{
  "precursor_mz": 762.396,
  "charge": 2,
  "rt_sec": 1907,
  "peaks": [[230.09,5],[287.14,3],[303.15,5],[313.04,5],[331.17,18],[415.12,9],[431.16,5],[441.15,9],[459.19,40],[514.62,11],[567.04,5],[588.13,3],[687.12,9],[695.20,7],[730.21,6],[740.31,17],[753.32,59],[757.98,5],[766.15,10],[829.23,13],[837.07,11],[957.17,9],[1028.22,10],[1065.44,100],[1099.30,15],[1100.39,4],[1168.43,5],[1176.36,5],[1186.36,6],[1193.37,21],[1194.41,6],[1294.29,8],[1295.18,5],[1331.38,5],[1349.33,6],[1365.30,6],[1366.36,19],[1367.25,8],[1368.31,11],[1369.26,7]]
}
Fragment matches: y5 = 567.04; y6 = 695.20; y7 = 766.15; y8 = 837.07; y10 = 1065.44; y11 = 1193.37; b1 = 331.17; b2 = 459.19; b4 = 687.12; b5 = 757.98; b6 = 829.23; b7 = 957.17; b8 = 1028.22; b9 = 1099.30; b10 = 1186.36; b11 = 1349.33; y11-NH3 = 1176.36; y11-H2O++ = 588.13; b2-H2O = 441.15; b5-H2O = 740.31; b10-H2O = 1168.43; b11-H2O = 1331.38; a1 = 303.15; a2 = 431.16; a5 = 730.21; precursor-H2O++ = 753.32; b9 13C = 1100.39; y11 13C = 1194.41
Top hit: [TMT6plex]-TQPMAAQAASYR
Confidence: 99%
Modifications: a TMT 6/10/11-plex tag on the N-terminus; Calculated monoisotopic mass: 1522.7765 Da; Explained intensity: 81%; Bonds covered: 10 of 11; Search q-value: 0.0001; Species: Mus musculus

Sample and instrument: In terms of species, the sample is from Mus musculus. Proteolytic enzyme: trypsin. The fragmentation method was CID. Fragment masses are of low resolution, good to about 0.5 m/z.